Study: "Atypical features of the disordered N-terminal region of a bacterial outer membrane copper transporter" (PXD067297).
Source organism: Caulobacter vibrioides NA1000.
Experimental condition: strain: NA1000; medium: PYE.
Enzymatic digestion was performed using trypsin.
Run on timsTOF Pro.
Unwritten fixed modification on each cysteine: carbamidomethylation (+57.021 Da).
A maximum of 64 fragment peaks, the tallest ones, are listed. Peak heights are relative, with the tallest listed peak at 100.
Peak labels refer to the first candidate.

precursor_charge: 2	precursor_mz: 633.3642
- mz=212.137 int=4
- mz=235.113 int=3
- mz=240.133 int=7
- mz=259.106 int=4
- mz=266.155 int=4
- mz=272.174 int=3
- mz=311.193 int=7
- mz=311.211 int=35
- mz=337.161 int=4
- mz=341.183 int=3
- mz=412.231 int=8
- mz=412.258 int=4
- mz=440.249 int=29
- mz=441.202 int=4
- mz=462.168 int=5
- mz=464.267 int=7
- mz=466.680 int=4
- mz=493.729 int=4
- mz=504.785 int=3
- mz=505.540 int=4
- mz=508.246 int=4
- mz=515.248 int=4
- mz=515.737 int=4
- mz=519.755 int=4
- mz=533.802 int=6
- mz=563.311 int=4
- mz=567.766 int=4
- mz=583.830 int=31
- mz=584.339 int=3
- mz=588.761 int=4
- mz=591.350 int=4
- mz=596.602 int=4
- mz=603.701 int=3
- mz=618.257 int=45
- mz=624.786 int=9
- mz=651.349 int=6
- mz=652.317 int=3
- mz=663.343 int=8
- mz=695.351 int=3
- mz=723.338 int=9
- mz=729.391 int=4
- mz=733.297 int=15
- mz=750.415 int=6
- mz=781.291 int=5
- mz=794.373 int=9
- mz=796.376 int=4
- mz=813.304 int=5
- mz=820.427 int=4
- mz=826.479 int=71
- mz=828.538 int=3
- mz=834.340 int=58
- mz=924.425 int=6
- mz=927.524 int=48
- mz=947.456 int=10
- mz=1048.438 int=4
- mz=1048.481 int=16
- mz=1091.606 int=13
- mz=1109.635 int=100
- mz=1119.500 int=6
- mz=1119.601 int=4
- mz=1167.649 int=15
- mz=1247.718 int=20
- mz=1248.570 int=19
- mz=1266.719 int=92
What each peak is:
* 212.137 = a3
* 240.133 = b3
* 341.183 = int(GT(-18.01)VT)
* 412.258 = a5
* 440.249 = b5
* 464.267 = y9++
* 583.830 = y12++
* 651.349 = b7
* 750.415 = b8
* 826.479 = y8
* 927.524 = y9
* 1091.606 = y11-H2O
* 1109.635 = y11
* 1119.601 = b12
Best hit: VGT(-18.01)VTPNVAQAVK
How sure: 85%
Bonds covered: 8 of 12
Protein: Large ribosomal subunit protein uL1 (rplA, B8H0P3)
Position in protein: 140-152
Protein's organism: Caulobacter vibrioides